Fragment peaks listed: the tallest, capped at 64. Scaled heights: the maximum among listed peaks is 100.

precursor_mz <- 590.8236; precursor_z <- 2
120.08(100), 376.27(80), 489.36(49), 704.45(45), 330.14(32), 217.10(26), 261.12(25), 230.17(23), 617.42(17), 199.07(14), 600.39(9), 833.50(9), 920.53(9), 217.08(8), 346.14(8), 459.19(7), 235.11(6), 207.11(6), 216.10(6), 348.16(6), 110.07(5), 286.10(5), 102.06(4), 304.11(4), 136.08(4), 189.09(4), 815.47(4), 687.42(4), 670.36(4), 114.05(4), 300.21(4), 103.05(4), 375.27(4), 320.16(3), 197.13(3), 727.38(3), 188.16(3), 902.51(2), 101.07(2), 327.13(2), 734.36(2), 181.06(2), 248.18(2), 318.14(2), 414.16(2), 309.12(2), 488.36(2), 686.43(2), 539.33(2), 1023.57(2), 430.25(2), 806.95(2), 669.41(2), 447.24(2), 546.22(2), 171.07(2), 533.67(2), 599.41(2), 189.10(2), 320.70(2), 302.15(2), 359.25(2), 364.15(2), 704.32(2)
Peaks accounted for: imm F = 120.08, y1 = 376.27, y2 = 489.36, y4 = 704.45, b3-H2O = 330.14, internal FS-H2O = 217.10, b2 = 261.12, tag ion = 230.17, y3 = 617.42, internal SE-H2O = 199.07, y3-NH3 = 600.39, y5 = 833.50, y6 = 920.53, internal SE = 217.08, internal FSE-H2O = 346.14, b4-H2O = 459.19, internal FS = 235.11, internal FS-CO = 207.11, internal SQ = 216.10, b3 = 348.16, internal SES-H2O = 286.10, imm E = 102.06, internal SES = 304.11, internal SE-CO = 189.09, y5-H2O = 815.47, y4-NH3 = 687.42, b1 = 114.05, a3 = 320.16, y6-H2O = 902.51, imm Q = 101.07, y4-H2O = 686.43, b5-H2O = 546.22, y3-H2O = 599.41, y1-NH3 = 359.25, internal FSE = 364.15
Candidate: (ac)-AFSESQLK(tmt) [0.99]
PTMs: acetylation on the N-terminus and a TMT 6/10/11-plex tag on K8; Molecular formula: C50[13C]4H86N11[15N]O17; Monoisotopic mass: 1179.6338 Da; Precursor error: -1.0 ppm; Share of listed intensity explained: 88%; Backbone bonds with an ion: 7 of 7; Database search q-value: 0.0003; Organism: Gallus gallus; Order not fixed by the main ion series: none

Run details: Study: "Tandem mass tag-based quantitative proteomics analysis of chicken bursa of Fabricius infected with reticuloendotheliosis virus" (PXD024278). Sample species: Gallus gallus. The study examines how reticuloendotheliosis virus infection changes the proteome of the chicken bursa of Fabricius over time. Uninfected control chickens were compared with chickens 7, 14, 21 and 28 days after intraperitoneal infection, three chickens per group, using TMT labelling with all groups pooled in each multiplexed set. Experimental condition: strain: specific-pathogen-free chicken; material: bursa of Fabricius; fraction: 5. Proteolysis was carried out with trypsin. Data were collected with HCD fragmentation on Q Exactive Plus.